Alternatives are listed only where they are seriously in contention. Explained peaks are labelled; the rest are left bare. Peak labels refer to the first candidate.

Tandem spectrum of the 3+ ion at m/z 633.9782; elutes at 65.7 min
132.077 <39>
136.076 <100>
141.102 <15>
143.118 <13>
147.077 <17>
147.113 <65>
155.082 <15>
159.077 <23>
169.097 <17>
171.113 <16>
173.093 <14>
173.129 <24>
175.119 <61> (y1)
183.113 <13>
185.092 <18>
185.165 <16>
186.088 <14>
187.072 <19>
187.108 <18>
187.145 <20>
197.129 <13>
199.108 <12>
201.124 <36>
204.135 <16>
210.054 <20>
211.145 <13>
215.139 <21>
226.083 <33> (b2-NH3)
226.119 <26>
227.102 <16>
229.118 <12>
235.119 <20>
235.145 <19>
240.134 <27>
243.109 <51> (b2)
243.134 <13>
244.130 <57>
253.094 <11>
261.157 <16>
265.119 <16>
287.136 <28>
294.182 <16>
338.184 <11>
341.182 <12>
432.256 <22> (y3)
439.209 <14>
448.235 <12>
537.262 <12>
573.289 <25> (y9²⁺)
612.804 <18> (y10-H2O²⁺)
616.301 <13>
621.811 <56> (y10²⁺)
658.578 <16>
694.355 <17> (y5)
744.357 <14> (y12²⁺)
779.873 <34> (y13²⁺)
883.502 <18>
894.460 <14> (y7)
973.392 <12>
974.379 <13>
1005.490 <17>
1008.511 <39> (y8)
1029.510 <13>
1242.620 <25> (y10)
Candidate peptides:
- NQVAMNPHNTVFDAK[+58.0055]R 0.75
- something unlisted 0.25
Neutral mass: 1898.913 Da

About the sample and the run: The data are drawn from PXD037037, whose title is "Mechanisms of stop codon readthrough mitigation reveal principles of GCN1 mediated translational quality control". Organisms in this study: Caenorhabditis elegans and Homo sapiens. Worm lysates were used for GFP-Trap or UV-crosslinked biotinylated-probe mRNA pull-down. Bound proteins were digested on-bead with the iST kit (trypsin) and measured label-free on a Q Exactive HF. Protease for the digest: trypsin. The peptide ions were fragmented by HCD; the mass spectrometer was Q Exactive HF.